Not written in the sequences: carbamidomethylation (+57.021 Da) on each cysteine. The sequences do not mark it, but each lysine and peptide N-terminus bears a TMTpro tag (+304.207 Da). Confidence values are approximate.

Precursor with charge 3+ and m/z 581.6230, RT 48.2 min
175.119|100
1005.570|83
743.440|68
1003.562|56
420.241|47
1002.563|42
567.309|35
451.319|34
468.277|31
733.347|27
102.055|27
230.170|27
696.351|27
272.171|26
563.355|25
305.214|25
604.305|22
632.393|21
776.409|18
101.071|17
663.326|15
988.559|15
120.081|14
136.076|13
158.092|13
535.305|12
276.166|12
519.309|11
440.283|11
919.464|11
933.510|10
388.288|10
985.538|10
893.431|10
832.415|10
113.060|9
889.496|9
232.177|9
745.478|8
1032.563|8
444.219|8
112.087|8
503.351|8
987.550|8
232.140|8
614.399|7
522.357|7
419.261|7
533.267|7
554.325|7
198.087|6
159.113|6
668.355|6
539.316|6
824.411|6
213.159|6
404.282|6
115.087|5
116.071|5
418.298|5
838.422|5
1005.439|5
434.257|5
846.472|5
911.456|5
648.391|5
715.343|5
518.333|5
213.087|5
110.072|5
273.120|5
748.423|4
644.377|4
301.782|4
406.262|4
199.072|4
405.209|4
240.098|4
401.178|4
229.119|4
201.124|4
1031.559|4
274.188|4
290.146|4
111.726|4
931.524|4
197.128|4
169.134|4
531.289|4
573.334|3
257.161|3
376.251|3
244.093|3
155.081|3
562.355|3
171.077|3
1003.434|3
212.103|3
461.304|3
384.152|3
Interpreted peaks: {"175.119": "y1 +R", "276.166": "y2 +T", "405.209": "y3 +E", "533.267": "y4 +Q", "604.305": "y5 +A", "733.347": "y6 +E", "832.415": "y7 +V", "420.241": "b1 +D", "567.309": "b2 +F", "696.351": "b3 +E", "824.411": "b4 +Q", "158.092": "y1-NH3", "715.343": "y6-H2O", "893.431": "b5-H2O", "539.316": "a2", "668.355": "a3", "101.071": "immonium Q", "102.055": "immonium E", "112.087": "immonium R-NH3", "120.081": "immonium F", "305.214": "whole tag"}
Possible sequences:
* DFEQSVEAQETR (confident)
PTMs: only the fixed ones
Elemental formula: C67[13C]7H116N18[15N]2O28
Calculated monoisotopic mass: 1741.8443 Da
Explained intensity: 34%
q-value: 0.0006

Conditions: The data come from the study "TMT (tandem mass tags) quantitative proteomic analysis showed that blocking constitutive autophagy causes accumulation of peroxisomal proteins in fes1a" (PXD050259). The specimen is from Arabidopsis thaliana. The sample: material: seedlings; medium: MS solid medium. Enzyme: trypsin. Recorded with HCD fragmentation (instrument: Q Exactive HF).